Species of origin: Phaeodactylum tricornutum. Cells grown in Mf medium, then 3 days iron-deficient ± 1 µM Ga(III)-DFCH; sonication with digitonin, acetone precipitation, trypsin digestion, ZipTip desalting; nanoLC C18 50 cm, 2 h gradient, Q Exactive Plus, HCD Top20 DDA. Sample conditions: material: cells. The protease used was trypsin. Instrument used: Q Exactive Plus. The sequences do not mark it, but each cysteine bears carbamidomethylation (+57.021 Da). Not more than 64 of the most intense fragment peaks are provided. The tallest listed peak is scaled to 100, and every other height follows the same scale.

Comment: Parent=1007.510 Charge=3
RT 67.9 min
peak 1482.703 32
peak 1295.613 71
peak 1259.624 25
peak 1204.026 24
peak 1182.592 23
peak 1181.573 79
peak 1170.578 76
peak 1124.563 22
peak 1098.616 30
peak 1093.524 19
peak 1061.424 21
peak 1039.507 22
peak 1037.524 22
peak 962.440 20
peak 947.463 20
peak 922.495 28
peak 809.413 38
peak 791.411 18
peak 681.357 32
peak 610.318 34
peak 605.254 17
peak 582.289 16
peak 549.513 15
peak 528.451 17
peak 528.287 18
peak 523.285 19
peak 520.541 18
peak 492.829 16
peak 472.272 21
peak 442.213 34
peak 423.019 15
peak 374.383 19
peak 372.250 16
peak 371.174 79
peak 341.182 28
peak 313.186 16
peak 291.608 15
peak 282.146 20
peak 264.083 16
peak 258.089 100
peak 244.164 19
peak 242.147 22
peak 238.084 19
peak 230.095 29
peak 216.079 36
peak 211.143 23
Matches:
1. IGSTIIAQSAGVPCIAWNGSDIQASYNVK [probable, 90%]
Modified residues: only the fixed ones
Elemental formula: C132H210N36O43S
Intensity explained: 45%
From protein: biotin carboxylase (PTTT1_LOCUS32699, A0A8J9T785)
Protein positions: 165-193
Observed mass: 3019.508 Da
Ion assignments: 313.186 is int IAQ; 341.182 is y6 2+; 371.174 is int PCI; 442.213 is int PCIA; 472.272 is b5; 523.285 is y4; 582.289 is y11-H2O 2+; 610.318 is y5; 681.357 is y6; 791.411 is y7-H2O; 809.413 is y7; 922.495 is y8; 1037.524 is y9; 1098.616 is b12; 1124.563 is y10; 1181.573 is y11; 1295.613 is y12